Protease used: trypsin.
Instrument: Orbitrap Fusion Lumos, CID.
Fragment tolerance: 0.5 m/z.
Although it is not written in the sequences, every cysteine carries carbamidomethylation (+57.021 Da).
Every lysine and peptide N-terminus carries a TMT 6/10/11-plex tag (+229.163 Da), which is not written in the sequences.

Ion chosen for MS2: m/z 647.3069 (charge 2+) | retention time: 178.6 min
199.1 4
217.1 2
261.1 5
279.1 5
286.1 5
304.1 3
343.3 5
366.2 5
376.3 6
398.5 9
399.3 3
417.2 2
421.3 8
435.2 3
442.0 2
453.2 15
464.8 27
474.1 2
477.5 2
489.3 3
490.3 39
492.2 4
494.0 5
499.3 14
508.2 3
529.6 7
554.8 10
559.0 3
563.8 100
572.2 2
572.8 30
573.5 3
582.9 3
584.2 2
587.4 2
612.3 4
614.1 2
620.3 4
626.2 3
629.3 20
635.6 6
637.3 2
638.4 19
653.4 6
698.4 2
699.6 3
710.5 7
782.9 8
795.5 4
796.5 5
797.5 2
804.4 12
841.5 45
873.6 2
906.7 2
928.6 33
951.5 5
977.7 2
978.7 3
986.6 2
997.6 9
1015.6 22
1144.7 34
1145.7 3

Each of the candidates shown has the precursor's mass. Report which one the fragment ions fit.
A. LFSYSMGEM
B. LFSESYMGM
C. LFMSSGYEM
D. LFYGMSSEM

LFYGMSSEM, listed as D. b and y ions matched: 7 for A, 5 for B, 10 for C and 14 for D.

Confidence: 0.99
Assigned peaks: {"841.5": "b5", "490.3": "b2", "1144.7": "b8", "928.6": "b6", "1015.6": "b7", "638.4": "precursor-18^2+", "453.2": "y4", "804.4": "y7", "997.6": "b7-18", "710.5": "b4", "653.4": "b3", "261.1": "y2-18", "343.3": "b1", "279.1": "y2", "951.5": "y8", "366.2": "y3", "435.2": "y4-18", "1145.7": "b8 iso1", "584.2": "y5"}